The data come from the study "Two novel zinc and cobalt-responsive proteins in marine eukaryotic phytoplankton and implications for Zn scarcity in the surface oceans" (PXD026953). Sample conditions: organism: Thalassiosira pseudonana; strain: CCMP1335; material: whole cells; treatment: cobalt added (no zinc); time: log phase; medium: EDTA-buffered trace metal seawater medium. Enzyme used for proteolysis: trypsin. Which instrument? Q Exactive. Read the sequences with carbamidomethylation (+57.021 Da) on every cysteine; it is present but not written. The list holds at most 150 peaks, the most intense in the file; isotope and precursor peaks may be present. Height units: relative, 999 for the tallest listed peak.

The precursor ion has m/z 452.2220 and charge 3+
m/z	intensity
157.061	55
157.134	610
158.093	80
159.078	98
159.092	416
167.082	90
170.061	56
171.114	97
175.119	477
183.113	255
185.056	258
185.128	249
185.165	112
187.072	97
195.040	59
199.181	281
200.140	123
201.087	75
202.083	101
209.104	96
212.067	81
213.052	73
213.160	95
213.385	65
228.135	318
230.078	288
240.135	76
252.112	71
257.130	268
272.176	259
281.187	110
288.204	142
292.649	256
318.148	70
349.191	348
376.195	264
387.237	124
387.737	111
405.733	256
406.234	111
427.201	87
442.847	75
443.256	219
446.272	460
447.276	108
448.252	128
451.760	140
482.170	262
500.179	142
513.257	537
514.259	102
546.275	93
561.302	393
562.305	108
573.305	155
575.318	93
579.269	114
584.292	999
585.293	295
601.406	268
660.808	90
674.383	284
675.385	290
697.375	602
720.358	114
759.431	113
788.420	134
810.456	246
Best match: DNEWLLAHNSR
Estimated confidence: 0.99
Mods: none
Precursor mass error: +1.2 ppm
Share of listed intensity explained: 50%
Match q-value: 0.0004
Protein: SCP domain-containing protein (THAPSDRAFT_20786, B8BQN4)
Neutral mass: 1353.644 Da
Stretches of unproven order: D1-N2, E3-W4, N9-S10
Annotation:
ion	m/z
y1	175.119
y3	376.195
y4	513.257
y4++	257.130
y5	584.292
y5++	292.649
y6	697.375
y6++	349.191
y7	810.456
y7++	405.733
b2	230.078
y1-NH3	158.093
b2-H2O	212.067
b2-NH3	213.052
a2	202.083
int LA-CO	157.134
int LA	185.128
int AH	209.104
int HN	252.112
W immonium	159.092
y7++ isotope	406.234
y4 isotope	514.259
y5 isotope	585.293